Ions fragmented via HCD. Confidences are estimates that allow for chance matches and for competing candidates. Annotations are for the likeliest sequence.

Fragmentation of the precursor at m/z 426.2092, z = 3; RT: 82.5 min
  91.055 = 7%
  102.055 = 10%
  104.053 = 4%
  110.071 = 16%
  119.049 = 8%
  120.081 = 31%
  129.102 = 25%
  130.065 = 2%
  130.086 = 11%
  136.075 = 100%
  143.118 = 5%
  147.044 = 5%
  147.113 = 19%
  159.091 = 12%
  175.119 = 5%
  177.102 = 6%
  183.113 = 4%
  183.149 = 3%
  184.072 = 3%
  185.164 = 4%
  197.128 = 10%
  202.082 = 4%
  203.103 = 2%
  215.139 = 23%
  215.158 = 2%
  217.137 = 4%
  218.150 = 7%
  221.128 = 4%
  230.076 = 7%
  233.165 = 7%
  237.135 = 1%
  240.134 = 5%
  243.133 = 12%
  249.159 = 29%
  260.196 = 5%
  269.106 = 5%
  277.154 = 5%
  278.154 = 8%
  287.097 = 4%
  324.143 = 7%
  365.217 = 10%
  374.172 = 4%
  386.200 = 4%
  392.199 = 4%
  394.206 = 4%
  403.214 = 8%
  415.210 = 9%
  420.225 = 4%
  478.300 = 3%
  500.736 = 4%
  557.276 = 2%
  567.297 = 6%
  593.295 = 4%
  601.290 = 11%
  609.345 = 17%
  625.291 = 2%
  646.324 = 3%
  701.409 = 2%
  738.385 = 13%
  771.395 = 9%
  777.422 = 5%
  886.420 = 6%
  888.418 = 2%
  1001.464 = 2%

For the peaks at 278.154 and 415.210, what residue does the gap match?
Difference 137.056, in line with histidine (H) (residue mass 137.059).

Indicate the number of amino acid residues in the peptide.
10 residues long.

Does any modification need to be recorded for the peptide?
No modifications to list.

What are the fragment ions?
{"y_1 +K": 147.11, "y_2 +M": 278.15, "y_3 +H": 415.21, "y_4 +W": 601.29, "y_6 +GL": 771.40, "y_6^2+": 386.20, "y_7 +D": 886.42, "y_8^2+ +N": 500.74, "y_9^2+ +L": 557.28, "b_2 +YL": 277.15, "y_1-18": 129.10, "y_1-17": 130.09, "b_3-17": 374.17, "a_2": 249.16, "ND-28 internal": 202.08, "ND internal": 230.08, "HM internal": 269.11, "NDG internal": 287.10, "WH internal": 324.14, "Imm-M": 104.05, "Imm-H": 110.07, "Imm-Y": 136.08, "Imm-W": 159.09}

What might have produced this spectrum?
YLNDGLWHMK
Assignment confidence: near certain

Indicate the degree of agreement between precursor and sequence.
We calculate m/z 426.2096, so the error is -1.0 ppm.

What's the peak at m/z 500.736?
The identity of the m/z 500.736 peak is y_8^2+: the last 8 residues (NDGLWHMK), charge 2+.

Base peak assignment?
The peak at m/z 136.075 is assigned to Imm-Y, which represents the immonium ion of tyrosine.